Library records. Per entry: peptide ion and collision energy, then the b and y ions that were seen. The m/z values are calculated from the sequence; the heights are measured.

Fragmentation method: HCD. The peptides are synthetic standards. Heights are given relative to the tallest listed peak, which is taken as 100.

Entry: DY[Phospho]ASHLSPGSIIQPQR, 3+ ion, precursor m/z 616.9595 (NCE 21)
175.119 : 2 (y1+); 200.619 : 7 (y3++); 264.648 : 6 (y4++); 321.190 : 32 (y5++); 359.064 : 5 (b2+)
377.732 : 8 (y6++); 384.142 : 1 (b6++); 400.230 : 98 (y3+); 421.248 : 4 (y7++); 427.658 : 16 (b7++)
476.184 : 5 (b8++); 498.285 : 71 (y9++); 504.695 : 8 (b9++); 528.289 : 82 (y4+); 541.801 : 6 (y10++)
548.211 : 32 (b10++); 604.753 : 44 (b11++); 641.373 : 100 (y5+); 661.295 : 39 (b12++); 725.324 : 42 (b13++)
745.907 : 6 (y14++); 754.457 : 12 (y6+); 767.276 : 7 (b6+); 837.880 : 1 (b15++); 841.489 : 7 (y7+)
854.308 : 41 (b7+); 898.510 : 8 (y8+); 995.563 : 10 (y9+); 1008.382 : 8 (b9+); 1095.414 : 19 (b10+)
1208.498 : 25 (b11+); 1321.582 : 9 (b12+)

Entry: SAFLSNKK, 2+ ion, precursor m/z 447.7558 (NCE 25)
147.113 : 6 (y1+); 159.076 : 36 (b2+); 275.208 : 3 (y2+); 295.187 : 2 (y5++); 306.145 : 28 (b3+)
368.721 : 100 (y6++); 389.251 : 4 (y3+); 404.240 : 22 (y7++); 419.229 : 2 (b4+); 476.283 : 46 (y4+)
589.367 : 56 (y5+); 736.435 : 68 (y6+); 807.472 : 2 (y7+)

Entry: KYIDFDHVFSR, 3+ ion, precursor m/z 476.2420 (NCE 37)
175.119 : 29 (y1+); 262.151 : 19 (y2+); 292.166 : 4 (b2+); 323.177 : 36 (y5++); 380.690 : 13 (y6++)
405.250 : 6 (b3+); 409.219 : 100 (y3+); 454.225 : 20 (y7++); 460.219 : 2 (b7++); 508.288 : 89 (y4+)
511.738 : 30 (y8++); 520.277 : 5 (b4+); 568.280 : 15 (y9++); 645.347 : 77 (y5+); 649.812 : 2 (y10++)
667.345 : 2 (b5+); 760.374 : 26 (y6+); 782.372 : 10 (b6+); 907.442 : 21 (y7+); 919.431 : 2 (b7+)
1022.469 : 47 (y8+); 1135.553 : 4 (y9+)

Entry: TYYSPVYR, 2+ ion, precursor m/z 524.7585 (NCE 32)
175.119 : 11 (y1+); 265.118 : 17 (b2+); 267.655 : 4 (y4++); 338.182 : 2 (y2+); 437.251 : 2 (y3+)
534.303 : 26 (y4+); 621.336 : 41 (y5+); 784.399 : 100 (y6+); 947.462 : 5 (y7+)

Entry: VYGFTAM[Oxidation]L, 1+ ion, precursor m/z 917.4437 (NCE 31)
263.139 : 24 (b2+); 279.137 : 100 (y2+); 320.160 : 46 (b3+); 350.174 : 32 (y3+); 568.277 : 7 (b5+)
598.291 : 7 (y5+); 639.314 : 18 (b6+); 655.312 : 3 (y6+); 786.349 : 6 (b7+); 818.375 : 4 (y7+)

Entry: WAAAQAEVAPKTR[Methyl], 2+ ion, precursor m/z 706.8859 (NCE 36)
189.135 : 36 (y1+); 258.124 : 64 (b2+); 290.182 : 10 (y2+); 329.161 : 63 (b3+); 515.330 : 21 (y4+)
586.367 : 50 (y5+); 685.436 : 46 (y6+); 814.478 : 48 (y7+); 885.515 : 100 (y8+); 1013.574 : 36 (y9+)
1084.611 : 47 (y10+); 1155.648 : 13 (y11+)

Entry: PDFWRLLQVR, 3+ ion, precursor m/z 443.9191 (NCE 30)
175.119 : 8 (y1+); 213.087 : 10 (b2+); 274.187 : 2 (y2+); 392.761 : 3 (y6++); 402.246 : 4 (y3+)
485.801 : 9 (y7++); 515.330 : 3 (y4+); 559.335 : 62 (y8++); 616.849 : 100 (y9++); 628.414 : 4 (y5+)

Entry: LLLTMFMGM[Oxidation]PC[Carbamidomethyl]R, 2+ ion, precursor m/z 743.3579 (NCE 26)
175.119 : 4 (y1+); 227.175 : 78 (b2+); 340.259 : 18 (b3+); 432.202 : 50 (y3+); 441.307 : 16 (b4+)
523.208 : 9 (y8++); 572.348 : 9 (b5+); 573.732 : 8 (y9++); 579.238 : 11 (y4+); 630.274 : 15 (y10++)
636.259 : 61 (y5+); 686.816 : 3 (y11++); 767.300 : 48 (y6+); 914.368 : 100 (y7+); 1045.409 : 53 (y8+)
1146.456 : 65 (y9+); 1259.540 : 32 (y10+)

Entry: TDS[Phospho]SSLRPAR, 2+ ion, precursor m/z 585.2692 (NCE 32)
175.119 : 56 (y1+); 217.082 : 19 (b2+); 246.156 : 4 (y2+); 306.701 : 7 (y5++); 343.209 : 92 (y3+)
350.217 : 23 (y6++); 393.733 : 100 (y7++); 477.232 : 55 (y8++); 499.310 : 8 (y4+); 534.745 : 3 (y9++)
786.458 : 3 (y7+); 827.329 : 14 (b7+); 953.456 : 10 (y8+)

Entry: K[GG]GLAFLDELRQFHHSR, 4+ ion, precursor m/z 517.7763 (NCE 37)
175.119 : 21 (y1+); 200.109 : 21 (y3++); 262.151 : 16 (y2+); 268.638 : 5 (y4++); 271.137 : 3 (y6+++)
300.167 : 5 (b2+); 360.865 : 5 (y8+++); 399.210 : 35 (y3+); 403.879 : 10 (y9+++); 413.251 : 13 (b3+)
479.916 : 4 (y11+++); 484.288 : 10 (b4+); 528.939 : 11 (y12+++); 536.269 : 13 (y4+); 540.794 : 33 (y8++)
552.618 : 4 (y13+++); 590.313 : 4 (y14+++); 605.315 : 47 (y9++); 631.356 : 8 (b5+); 662.829 : 100 (y10++)
683.337 : 5 (y5+); 719.371 : 89 (y11++); 792.905 : 70 (y12++); 811.396 : 12 (y6+); 828.424 : 77 (y13++)
884.966 : 5 (y14++); 913.476 : 16 (y15++)

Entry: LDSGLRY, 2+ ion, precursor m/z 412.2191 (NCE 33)
182.081 : 16 (y1+); 229.118 : 18 (b2+); 338.182 : 4 (y2+); 451.266 : 5 (y3+); 508.288 : 15 (y4+)
595.320 : 100 (y5+); 710.347 : 75 (y6+)

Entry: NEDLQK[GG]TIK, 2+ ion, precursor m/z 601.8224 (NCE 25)
147.113 : 23 (y1+); 244.093 : 51 (b2+); 260.197 : 12 (y2+); 359.120 : 36 (b3+); 361.245 : 19 (y3+)
472.204 : 10 (b4+); 480.280 : 12 (y7++); 544.801 : 27 (y8++); 603.382 : 29 (y4+); 731.441 : 47 (y5+)
842.400 : 7 (b6+); 844.525 : 29 (y6+); 959.552 : 100 (y7+); 1056.532 : 15 (b8+)

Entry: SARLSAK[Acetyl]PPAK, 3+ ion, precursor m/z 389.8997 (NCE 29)
147.113 : 9 (y1+); 159.076 : 2 (b2+); 206.631 : 21 (y4++); 218.150 : 7 (y2+); 291.684 : 2 (y5++)
315.203 : 39 (y3+); 378.722 : 2 (b7++); 412.255 : 100 (y4+); 428.262 : 4 (b4+); 505.311 : 7 (y9++)
515.294 : 8 (b5+); 540.830 : 7 (y10++); 582.361 : 6 (y5+); 586.331 : 16 (b6+); 653.398 : 2 (y6+)
756.436 : 13 (b7+)

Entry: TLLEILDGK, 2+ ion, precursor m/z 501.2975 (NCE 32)
147.113 : 2 (y1+); 204.134 : 21 (y2+); 215.139 : 65 (b2+); 319.161 : 24 (y3+); 328.223 : 5 (b3+)
394.232 : 2 (y7++); 432.245 : 22 (y4+); 457.266 : 4 (b4+); 545.329 : 29 (y5+); 674.372 : 39 (y6+)
787.456 : 100 (y7+); 900.540 : 4 (y8+)